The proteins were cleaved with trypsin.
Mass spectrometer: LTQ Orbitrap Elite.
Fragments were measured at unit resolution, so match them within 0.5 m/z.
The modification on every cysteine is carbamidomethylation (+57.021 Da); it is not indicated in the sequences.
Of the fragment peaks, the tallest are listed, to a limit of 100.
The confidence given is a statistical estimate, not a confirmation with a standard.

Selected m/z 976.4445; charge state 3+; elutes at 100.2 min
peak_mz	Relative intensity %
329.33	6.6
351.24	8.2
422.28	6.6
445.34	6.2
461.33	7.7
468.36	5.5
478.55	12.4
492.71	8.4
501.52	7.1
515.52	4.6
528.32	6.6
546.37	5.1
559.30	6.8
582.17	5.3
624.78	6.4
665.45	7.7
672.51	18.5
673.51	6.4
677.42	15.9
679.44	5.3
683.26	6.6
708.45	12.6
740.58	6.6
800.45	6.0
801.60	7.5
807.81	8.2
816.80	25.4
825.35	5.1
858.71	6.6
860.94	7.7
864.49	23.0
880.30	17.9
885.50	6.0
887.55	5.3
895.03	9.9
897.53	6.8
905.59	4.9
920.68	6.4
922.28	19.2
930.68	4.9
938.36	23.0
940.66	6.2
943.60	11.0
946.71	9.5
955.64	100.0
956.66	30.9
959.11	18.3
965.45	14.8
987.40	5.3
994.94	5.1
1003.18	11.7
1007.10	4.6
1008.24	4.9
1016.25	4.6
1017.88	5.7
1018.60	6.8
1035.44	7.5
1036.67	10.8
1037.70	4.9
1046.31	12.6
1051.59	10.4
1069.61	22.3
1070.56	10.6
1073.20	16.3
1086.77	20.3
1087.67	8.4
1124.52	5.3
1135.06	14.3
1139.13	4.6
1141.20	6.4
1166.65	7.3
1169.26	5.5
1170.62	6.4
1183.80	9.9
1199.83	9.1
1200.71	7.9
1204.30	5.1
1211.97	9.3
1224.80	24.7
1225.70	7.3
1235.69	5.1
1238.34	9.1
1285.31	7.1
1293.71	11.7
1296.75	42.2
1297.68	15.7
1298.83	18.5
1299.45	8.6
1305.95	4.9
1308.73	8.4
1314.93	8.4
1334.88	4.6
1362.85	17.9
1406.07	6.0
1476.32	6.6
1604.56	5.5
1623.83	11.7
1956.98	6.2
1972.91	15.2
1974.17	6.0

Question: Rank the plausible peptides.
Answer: MAFEWCLMNIWNMNMPGELNIGAGK (99%)

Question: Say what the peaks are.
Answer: 955.64 y10, 1296.75 b10, 956.66 y10 isotope, 816.80 y15^2+, 938.36 b7, 1069.61 b8 or y11-NH3, 1086.77 y11, 672.51 y7, 1298.83 b21^2+, 1362.85 b23^2+, 1297.68 b10 isotope, 1972.91 b15, 478.55 y10^2+, 1051.59 b8-H2O, 1183.80 b9 or y12-NH3, 1087.67 y11 isotope, 461.33 b4-H2O, 665.45 b5, 801.60 y8, 1035.44 b16^2+, 559.30 y6, 858.71 y9, 673.51 y7 isotope, 445.34 y5, 825.35 b6